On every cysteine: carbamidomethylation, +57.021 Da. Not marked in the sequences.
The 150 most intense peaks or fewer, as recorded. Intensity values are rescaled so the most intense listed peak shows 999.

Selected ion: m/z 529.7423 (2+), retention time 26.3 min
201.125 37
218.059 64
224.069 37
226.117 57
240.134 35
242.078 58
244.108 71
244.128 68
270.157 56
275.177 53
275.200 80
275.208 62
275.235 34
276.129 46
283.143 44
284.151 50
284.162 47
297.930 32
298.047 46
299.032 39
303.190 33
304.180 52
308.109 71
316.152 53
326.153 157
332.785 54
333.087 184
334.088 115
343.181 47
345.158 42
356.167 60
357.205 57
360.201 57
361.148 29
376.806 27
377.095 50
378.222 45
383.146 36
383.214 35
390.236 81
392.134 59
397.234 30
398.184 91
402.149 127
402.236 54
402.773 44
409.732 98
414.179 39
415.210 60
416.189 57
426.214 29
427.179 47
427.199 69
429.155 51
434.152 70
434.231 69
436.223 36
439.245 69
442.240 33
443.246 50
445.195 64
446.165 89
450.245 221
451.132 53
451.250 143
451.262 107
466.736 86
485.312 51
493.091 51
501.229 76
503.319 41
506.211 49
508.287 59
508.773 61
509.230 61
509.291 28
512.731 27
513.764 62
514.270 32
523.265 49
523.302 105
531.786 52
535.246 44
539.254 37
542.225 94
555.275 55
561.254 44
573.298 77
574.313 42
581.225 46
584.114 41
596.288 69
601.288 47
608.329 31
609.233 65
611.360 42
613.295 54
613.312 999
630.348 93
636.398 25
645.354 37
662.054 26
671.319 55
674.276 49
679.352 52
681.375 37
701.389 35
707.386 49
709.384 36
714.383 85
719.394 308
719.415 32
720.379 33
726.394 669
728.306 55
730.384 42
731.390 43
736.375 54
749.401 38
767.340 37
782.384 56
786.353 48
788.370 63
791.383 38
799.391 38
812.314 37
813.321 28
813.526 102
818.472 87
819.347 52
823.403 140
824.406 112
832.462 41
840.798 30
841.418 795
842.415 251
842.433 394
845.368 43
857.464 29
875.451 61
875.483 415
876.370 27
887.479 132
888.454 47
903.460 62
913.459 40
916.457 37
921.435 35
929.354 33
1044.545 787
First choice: GCDLYFQR
Match confidence: firm
Next best: n/a
Formula: C46H67N13O14S
Monoisotopic mass: 1057.4651 Da
Precursor mass error: +4.7 ppm
Matched intensity: 30%
Cleavages seen: 5 of 7
Source protein: Aminopeptidase N (pepN, P37893)
Position in protein: 405-412
Neutral mass: 1057.470 Da
Peak annotations: [(450.245, "y3"), (613.312, "y4"), (726.394, "y5"), (841.418, "y6"), (501.229, "y7^2"), (218.059, "b2"), (333.087, "b3"), (446.165, "b4"), (609.233, "b5"), (596.288, "y4-NH3"), (823.403, "y6-H2O"), (451.250, "y3 13C"), (824.406, "y6-H2O 13C"), (842.415, "y6 13C")]

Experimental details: Taxon: Caulobacter vibrioides NA1000. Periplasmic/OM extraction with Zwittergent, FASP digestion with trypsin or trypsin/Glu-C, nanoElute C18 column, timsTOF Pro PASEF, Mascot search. Conditions of this sample: strain: NA1000; medium: PYE. The proteins had been digested by trypsin. Instrument for these spectra: timsTOF Pro.